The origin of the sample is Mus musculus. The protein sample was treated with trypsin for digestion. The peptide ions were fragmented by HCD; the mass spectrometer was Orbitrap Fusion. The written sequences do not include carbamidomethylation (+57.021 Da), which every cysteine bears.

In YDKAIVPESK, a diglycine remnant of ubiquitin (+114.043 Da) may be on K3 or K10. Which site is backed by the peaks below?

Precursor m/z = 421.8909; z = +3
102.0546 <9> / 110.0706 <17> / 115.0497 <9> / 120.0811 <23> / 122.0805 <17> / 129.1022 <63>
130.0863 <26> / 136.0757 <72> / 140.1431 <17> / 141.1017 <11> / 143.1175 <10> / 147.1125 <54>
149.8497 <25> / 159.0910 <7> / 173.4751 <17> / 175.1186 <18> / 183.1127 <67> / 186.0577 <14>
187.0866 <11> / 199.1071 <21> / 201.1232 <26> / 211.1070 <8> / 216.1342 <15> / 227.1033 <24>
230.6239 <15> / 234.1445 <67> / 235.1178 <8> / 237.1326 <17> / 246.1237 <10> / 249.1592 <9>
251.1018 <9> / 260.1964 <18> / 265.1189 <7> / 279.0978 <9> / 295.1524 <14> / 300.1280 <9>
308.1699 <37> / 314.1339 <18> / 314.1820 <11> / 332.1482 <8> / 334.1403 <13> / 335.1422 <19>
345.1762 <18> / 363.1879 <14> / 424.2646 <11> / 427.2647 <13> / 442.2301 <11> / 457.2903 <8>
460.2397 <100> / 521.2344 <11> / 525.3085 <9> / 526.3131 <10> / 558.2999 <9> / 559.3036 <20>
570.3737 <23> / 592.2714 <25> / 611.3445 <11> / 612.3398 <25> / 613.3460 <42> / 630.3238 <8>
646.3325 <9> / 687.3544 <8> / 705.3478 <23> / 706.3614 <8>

Compatible with y_1 at 147.1125, y_2 at 234.1445 and y_4 at 460.2397: K3. Not compatible: K10. The modification is on K3: YDK[+114.0429]AIVPESK.

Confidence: very strong
Peak annotations: 460.24: y_4; 136.08: immonium Y; 234.14: y_2; 129.10: y_1-H2O; 147.11: y_1; 130.09: y_1-NH3; 592.27: b_4; 705.35: b_5; 559.30: y_5; 345.18: y_3-H2O; 314.13: int PES; 230.62: y_4 2+; 216.13: y_2-H2O; 363.19: y_3; 427.26: int K[+114.0429]AI; 521.23: b_3; 442.23: y_4-H2O; 279.10: b_2; 102.05: immonium E; 251.10: a_2